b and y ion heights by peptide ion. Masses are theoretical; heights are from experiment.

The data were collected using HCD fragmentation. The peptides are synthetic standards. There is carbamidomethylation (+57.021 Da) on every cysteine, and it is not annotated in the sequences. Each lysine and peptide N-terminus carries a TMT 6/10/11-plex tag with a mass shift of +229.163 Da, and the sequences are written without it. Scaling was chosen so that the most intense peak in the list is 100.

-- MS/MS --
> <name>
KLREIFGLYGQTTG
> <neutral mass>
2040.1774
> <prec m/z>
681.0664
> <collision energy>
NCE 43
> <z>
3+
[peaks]
* 177.087 Th, 37 "y2"
* 278.135 Th, 2 "y3"
* 294.218 Th, 4 "b1²⁺"
* 350.760 Th, 2 "b2²⁺"
* 428.810 Th, 8 "b3²⁺"
* 493.332 Th, 14 "b4²⁺"
* 549.874 Th, 7 "b5²⁺"
* 587.428 Th, 7 "b1"
* 623.408 Th, 13 "b6²⁺"
* 651.919 Th, 100 "b7²⁺"
* 708.461 Th, 53 "b8²⁺"
* 789.992 Th, 13 "b9²⁺"
* 818.503 Th, 14 "b10²⁺"
* 882.532 Th, 5 "b11²⁺"
* 1245.808 Th, 1 "b6"
* 1302.830 Th, 6 "b7"
* 1415.914 Th, 2 "b8"
* 1578.977 Th, 1 "b9"

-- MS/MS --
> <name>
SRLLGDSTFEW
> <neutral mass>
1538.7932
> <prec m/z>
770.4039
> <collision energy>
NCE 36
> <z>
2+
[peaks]
* 205.097 Th, 29 "y1"
* 334.140 Th, 6 "y2"
* 378.750 Th, 5 "b5²⁺"
* 436.264 Th, 100 "b6²⁺"
* 473.303 Th, 8 "b2"
* 479.780 Th, 18 "b7²⁺"
* 530.303 Th, 49 "b8²⁺"
* 603.838 Th, 49 "b9²⁺"
* 668.359 Th, 73 "b10²⁺"
* 871.520 Th, 50 "b6"
* 958.552 Th, 11 "b7"
* 1059.600 Th, 30 "b8"
* 1206.668 Th, 17 "b9"
* 1335.711 Th, 20 "b10"

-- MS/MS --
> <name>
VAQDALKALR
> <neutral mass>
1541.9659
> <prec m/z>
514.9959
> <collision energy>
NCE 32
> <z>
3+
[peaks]
* 175.119 Th, 22 "y1"
* 288.203 Th, 1 "y2"
* 329.239 Th, 7 "b1"
* 359.240 Th, 1 "y3"
* 400.276 Th, 3 "b2"
* 415.295 Th, 2 "y5²⁺"
* 450.813 Th, 100 "y6²⁺"
* 508.327 Th, 1 "y7²⁺"
* 528.334 Th, 2 "b3"
* 572.356 Th, 3 "y8²⁺"
* 592.874 Th, 15 "b7²⁺"
* 607.875 Th, 15 "y9²⁺"
* 628.392 Th, 19 "b8²⁺"
* 643.361 Th, 51 "b4"
* 684.934 Th, 26 "b9²⁺"
* 714.398 Th, 6 "b5"

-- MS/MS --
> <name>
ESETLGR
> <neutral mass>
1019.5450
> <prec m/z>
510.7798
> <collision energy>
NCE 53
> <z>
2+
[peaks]
* 175.119 Th, 100 "y1"
* 232.140 Th, 17 "y2"
* 345.224 Th, 15 "y3"
* 359.213 Th, 44 "b1"
* 446.245 Th, 35 "b2"
* 575.287 Th, 75 "b3"
* 662.347 Th, 10 "y6"
* 676.335 Th, 20 "b4"

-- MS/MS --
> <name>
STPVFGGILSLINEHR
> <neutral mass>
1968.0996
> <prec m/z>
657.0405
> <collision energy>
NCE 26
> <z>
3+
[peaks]
* 175.119 Th, 12 "y1"
* 312.178 Th, 25 "y2"
* 434.735 Th, 38 "y7²⁺"
* 491.277 Th, 62 "y8²⁺"
* 555.263 Th, 50 "y4"
* 604.841 Th, 12 "y11²⁺"
* 614.371 Th, 50 "b4"
* 668.347 Th, 88 "y5"
* 678.375 Th, 12 "y12²⁺"
* 761.440 Th, 25 "b5"
* 781.432 Th, 38 "y6"
* 868.464 Th, 100 "y7"
* 875.482 Th, 100 "b7"
* 981.548 Th, 50 "y8"
* 988.567 Th, 38 "b8"